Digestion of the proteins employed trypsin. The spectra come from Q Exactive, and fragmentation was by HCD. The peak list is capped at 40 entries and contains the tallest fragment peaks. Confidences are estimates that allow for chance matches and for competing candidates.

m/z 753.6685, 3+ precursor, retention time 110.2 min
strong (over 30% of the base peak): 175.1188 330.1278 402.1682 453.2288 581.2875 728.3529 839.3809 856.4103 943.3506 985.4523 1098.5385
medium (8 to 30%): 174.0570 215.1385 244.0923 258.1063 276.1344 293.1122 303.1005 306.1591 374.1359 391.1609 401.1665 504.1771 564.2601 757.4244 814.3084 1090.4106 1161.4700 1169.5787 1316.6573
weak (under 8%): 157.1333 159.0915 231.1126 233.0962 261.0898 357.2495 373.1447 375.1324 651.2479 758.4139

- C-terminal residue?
  R, that is, arginine.

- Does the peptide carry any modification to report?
  No, none.

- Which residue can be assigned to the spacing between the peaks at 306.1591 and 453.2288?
  gap=147.0697; residue=phenylalanine (F); residue mass=147.0684

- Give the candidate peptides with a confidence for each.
  MENEFYEFALEQFQFMR
Confidence in the match: very high

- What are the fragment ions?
  y(1) +R 175.1188
y(2) +M 306.1591
y(3) +F 453.2288
y(4) +Q 581.2875
y(5) +F 728.3529
y(6) +Q 856.4103
y(7) +E 985.4523
y(8) +L 1098.5385
y(9) +A 1169.5787
y(10) +F 1316.6573
b(2) +ME 261.0898
b(3) +N 375.1324
b(4) +E 504.1771
b(5) +F 651.2479
b(6) +Y 814.3084
b(7) +E 943.3506
b(8) +F 1090.4106
b(9) +A 1161.4700
y(4)-NH3 564.2601
y(6)-NH3 839.3809
a(2) 233.0962
internal EN 244.0923
internal EQ 258.1063
internal QF 276.1344
internal YE 293.1122
internal NEF 391.1609

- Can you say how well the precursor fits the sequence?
  A theoretical m/z of 753.6677 puts the error at +1.1 ppm.

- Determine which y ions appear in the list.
  y1, y2, y3, y4, y5, y6, y7, y8, y9 and y10.

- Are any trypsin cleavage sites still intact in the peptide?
  Zero missed sites.